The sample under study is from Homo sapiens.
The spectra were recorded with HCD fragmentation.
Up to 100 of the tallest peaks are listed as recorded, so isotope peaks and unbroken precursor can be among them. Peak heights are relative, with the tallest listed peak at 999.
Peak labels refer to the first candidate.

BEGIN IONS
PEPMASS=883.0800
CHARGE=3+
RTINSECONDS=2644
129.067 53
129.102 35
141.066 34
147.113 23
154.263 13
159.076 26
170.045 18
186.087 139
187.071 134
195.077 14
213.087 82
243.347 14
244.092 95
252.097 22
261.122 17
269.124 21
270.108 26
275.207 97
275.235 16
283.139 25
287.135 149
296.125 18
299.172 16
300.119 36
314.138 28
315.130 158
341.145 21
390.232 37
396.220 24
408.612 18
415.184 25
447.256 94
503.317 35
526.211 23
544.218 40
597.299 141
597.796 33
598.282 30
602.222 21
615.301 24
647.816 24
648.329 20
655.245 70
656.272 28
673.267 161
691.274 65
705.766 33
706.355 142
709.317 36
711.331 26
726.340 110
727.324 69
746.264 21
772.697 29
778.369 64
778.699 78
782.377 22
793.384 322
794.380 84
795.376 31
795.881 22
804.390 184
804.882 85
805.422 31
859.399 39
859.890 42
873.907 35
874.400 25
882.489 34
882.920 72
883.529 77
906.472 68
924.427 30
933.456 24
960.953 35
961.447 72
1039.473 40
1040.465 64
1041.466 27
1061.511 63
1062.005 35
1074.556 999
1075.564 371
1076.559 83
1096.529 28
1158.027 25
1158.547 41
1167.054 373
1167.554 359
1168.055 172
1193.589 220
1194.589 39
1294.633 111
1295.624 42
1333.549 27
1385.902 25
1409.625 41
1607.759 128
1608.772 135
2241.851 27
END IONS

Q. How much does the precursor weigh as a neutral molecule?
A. With 1.00728 as the proton mass, (m/z − 1.00728) × 3 = 2646.218 Da.

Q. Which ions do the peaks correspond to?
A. 147.113 y1 +K; 275.207 y2 +K; 390.232 y3 +D; 503.317 y4 +L; 933.456 y7 +EWD; 1096.529 y8 +Y; 1193.589 y9 +P; 597.299 y9++; 1294.633 y10 +T; 647.816 y10++; 1607.759 y13 +PTD; 804.390 y13++; 960.953 y16++ +GQQ; 1167.054 y20++; 129.067 b2 +AG; 186.087 b3 +G; 315.130 b4 +E; 727.324 b8; 1040.465 b11 +GQQ; 129.102 y1-H2O; 859.399 y14-H2O++; 859.890 y14-NH3++; 1158.027 y20-H2O++; 1158.547 y20-NH3++; 709.317 b8-H2O; 287.135 a4; 244.092 internal GGE; 299.172 internal LGQ; 300.119 internal PDS; 341.145 internal GGEP; 415.184 internal PTDT; 598.282 internal PDSLGQ; 691.274 internal PYEWD; 597.796 y9++ M+1; 961.447 y16++ M+1; 1041.466 b11 M+1; 1167.554 y20++ M+1; 1168.055 y20++ M+2; 1194.589 y9 M+1; 1608.772 y13 M+1

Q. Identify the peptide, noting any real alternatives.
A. AGGEPDSLGQQPTDTPYEWDLDKK
ID confidence: secure, 99%

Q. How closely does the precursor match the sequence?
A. A theoretical m/z of 883.0768 puts the error at +3.6 ppm.

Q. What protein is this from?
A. 17S U2 SnRNP complex component HTATSF1 (HTATSF1, O43719), residues 34 to 57.

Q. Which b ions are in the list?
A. b2, b3, b4, b8 and b11.